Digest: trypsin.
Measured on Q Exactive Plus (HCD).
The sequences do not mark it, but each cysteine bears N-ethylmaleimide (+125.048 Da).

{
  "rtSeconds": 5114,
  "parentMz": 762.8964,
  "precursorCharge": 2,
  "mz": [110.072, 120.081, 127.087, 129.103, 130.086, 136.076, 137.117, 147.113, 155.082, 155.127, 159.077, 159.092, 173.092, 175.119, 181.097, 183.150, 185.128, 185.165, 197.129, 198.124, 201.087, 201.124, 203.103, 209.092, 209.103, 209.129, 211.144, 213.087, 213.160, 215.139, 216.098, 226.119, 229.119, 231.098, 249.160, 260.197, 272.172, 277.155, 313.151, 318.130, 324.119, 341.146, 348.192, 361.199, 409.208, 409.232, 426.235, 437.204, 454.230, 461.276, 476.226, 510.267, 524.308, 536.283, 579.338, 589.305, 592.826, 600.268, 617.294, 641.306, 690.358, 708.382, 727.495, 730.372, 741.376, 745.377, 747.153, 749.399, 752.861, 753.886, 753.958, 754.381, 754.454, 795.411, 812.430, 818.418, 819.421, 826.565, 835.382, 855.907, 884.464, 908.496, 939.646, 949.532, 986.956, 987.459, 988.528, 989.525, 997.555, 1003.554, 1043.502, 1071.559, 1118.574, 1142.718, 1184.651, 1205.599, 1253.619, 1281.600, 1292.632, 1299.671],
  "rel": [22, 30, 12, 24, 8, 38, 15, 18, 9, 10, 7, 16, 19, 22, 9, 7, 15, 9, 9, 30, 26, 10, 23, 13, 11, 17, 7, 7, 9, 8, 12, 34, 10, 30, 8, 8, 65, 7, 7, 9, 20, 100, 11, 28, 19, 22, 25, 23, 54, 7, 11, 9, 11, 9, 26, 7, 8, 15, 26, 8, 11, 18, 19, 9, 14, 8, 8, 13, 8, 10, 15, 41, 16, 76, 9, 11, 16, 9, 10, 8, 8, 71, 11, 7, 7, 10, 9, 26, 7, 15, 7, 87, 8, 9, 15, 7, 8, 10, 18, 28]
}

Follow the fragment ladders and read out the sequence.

In neutral form, the 2+ precursor at m/z 762.8964 has a mass of 1523.778 Da.

y-ion series, C-terminus onward, starting at 19.018 (water plus a proton):
y1 175.119: +156.101 = R
y2 272.172: +97.053 = P
y3 409.232: +137.060 = H
y5 579.338: +170.106 = a gap, perhaps A + V, or G + L/I
y6 708.382: +129.044 = E
y7 795.411: +87.029 = S
y8 908.496: +113.085 = L/I
y9 1071.559: +163.063 = Y
y10 1184.651: +113.092 = L/I
y11 1299.671: +115.020 = D
From the last y ion to the whole peptide (MH+): 225.11 = a gap, perhaps P + Q

Here is the b series, read from the N-terminus and starting from a proton (1.007):
b(n) 155.082: +154.075 = a gap, perhaps G + P
b(n) 226.119: +71.037 = A
b(n) 341.146: +115.027 = D
b(n) 454.230: +113.084 = L/I
b(n) 617.294: +163.064 = Y
b(n) 730.372: +113.078 = L/I
b(n) 1253.619: +523.247 = residues not identified by this step
Last b -> MH+ - H2O (whole peptide): 253.16 = a gap, perhaps P + R

Combined: (154.075 Da)ADLYLSE(170.106 Da)HPR. These steps give only the mass of each gap. Read L as L or I.

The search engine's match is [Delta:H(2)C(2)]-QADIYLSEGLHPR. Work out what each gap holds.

[Delta:H(2)C(2)]-Q accounts for the 154.075 gap (calc. 154.074).
GL accounts for the 170.106 gap (calc. 170.106).
Whole peptide: calculated 1523.773 Da, measured 1523.778.

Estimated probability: 90%
Peak labels: immonium H 110.07, a1 127.09, immonium Y 136.08, b1 155.08, y1 175.12, a2 198.12, internal LS 201.12, b2-NH3 209.09, b2 226.12, internal DI 229.12, internal IY-CO 249.16, y2 272.17, internal IY 277.16, a3 313.15, b3-NH3 324.12, b3 341.15, y3 409.23, a4 426.24, b4-NH3 437.20, b4 454.23, y9++ 536.28, y5 579.34, y10++ 592.83, b5-NH3 600.27, b5 617.29, y6 708.38, b6 730.37, prec-H2O++ 753.89, prec-NH3++ 754.38, y7 795.41, y8 908.50, y9 1071.56, y10 1184.65, b11 1253.62, y11 1299.67